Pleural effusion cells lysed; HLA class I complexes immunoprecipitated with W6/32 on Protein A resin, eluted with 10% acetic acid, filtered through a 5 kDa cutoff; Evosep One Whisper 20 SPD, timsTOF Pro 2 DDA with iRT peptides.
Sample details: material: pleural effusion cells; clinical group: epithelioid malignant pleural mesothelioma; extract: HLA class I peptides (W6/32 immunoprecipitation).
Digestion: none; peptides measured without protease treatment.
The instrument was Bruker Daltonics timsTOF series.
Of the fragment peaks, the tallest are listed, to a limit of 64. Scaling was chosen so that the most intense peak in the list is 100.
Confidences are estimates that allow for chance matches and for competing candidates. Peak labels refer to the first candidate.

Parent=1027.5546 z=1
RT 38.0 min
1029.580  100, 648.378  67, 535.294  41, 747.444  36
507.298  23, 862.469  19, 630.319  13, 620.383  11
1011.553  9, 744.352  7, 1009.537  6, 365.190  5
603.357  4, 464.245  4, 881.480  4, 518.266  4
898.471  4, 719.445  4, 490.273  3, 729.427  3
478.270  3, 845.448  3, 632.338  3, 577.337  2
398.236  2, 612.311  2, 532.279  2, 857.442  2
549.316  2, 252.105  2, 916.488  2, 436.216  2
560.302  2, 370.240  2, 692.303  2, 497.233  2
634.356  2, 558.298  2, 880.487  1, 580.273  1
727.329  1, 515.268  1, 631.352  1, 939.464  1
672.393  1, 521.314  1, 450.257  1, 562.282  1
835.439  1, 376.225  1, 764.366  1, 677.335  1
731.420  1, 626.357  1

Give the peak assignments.
| m/z | ion |
|---|---|
| 648.378 | b6 |
| 535.294 | b5 |
| 747.444 | b7 |
| 507.298 | a5 |
| 862.469 | b8 |
| 630.319 | y5 |
| 620.383 | a6 |
| 1009.537 | parent-18 |
| 365.190 | int(INH) |
| 518.266 | b5-17 |
| 719.445 | a7 |
| 729.427 | b7-18 |
| 478.270 | int(INHI) |
| 845.448 | b8-17 |
| 398.236 | b4 |
| 612.311 | y5-18 |
| 857.442 | y7 |
| 252.105 | int(NH) |
| 370.240 | a4 |
| 727.329 | y6-17 |
| 631.352 | b6-17 |

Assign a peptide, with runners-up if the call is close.
VAINHIVDF [almost certain, 99%]

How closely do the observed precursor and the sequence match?
Theoretical m/z = 1027.5571, thus error = -2.4 ppm.

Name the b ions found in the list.
b4, b5, b6, b7 and b8.

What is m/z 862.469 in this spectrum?
The peak at m/z 862.469 is b8: the first 8 residues (VAINHIVD), charge 1+.